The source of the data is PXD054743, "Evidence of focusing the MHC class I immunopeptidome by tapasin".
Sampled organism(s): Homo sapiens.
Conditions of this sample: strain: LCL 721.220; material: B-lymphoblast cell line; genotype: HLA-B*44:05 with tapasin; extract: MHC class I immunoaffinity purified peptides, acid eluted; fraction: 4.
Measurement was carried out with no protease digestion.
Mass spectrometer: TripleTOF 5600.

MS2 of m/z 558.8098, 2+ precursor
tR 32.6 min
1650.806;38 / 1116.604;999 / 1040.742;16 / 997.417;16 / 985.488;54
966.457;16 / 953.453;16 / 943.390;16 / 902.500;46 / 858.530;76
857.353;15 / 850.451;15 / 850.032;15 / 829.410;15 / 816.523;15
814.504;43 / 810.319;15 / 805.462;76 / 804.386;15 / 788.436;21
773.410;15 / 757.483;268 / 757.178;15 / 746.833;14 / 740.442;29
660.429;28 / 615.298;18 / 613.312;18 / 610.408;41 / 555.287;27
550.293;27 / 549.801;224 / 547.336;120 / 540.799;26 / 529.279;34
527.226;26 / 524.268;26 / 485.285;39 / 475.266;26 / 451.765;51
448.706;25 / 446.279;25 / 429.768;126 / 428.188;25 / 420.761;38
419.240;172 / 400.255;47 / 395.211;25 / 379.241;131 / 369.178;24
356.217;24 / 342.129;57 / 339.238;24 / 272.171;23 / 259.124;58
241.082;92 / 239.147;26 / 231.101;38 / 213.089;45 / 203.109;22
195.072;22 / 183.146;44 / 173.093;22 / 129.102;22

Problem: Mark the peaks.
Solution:
y3+: 419.240
y4+: 547.336
y5+: 660.429
y6+: 757.483
y6++: 379.241
y7+: 858.530
y7++: 429.768
y6-NH3+: 740.442
y7-H2O++: 420.761
y8-H2O++: 485.285
b2-H2O+: 241.082
b3-H2O+: 342.129
a2+: 231.101
parent-H2O++: 549.801
parent-NH3++: 550.293

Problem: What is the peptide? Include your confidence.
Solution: EETPLKPRF
Posterior probability: 99%

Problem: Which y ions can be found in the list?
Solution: y3, y4, y5, y6 and y7.

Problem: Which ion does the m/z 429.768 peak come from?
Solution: For m/z 429.768, the assignment is y7++: the last 7 residues (TPLKPRF), charge 2+.

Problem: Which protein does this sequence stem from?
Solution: Neutral alpha-glucosidase C (GANC, Q8TET4), residues 88 to 96.

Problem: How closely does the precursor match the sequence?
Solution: m/z calculated: 558.8060. Resulting error: +6.7 ppm.